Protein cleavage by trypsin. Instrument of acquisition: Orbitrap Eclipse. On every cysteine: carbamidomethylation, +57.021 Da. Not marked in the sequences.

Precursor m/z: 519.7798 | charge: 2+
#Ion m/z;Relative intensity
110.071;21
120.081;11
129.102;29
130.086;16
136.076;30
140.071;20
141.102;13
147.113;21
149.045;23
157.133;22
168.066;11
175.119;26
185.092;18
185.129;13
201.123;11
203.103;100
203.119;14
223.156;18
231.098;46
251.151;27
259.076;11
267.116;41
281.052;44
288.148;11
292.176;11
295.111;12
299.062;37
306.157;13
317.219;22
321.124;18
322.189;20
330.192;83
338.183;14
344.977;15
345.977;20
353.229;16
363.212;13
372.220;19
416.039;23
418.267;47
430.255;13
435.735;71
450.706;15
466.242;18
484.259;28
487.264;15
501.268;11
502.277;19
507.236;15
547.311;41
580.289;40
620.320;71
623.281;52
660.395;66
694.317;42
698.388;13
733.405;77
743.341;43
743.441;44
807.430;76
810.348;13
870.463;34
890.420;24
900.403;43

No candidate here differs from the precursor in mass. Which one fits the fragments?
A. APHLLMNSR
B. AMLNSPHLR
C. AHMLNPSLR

The answer is APHLLMNSR, option A. The number of matched b and y ions is 8 for A, 2 for B and 2 for C.

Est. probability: 0.99
Fragment assignments:
110.071	immonium H
141.102	a2
175.119	y1
288.148	b3-H2O
306.157	b3
435.735	y7^2
484.259	y8^2
507.236	y4
620.320	y5
733.405	y6
870.463	y7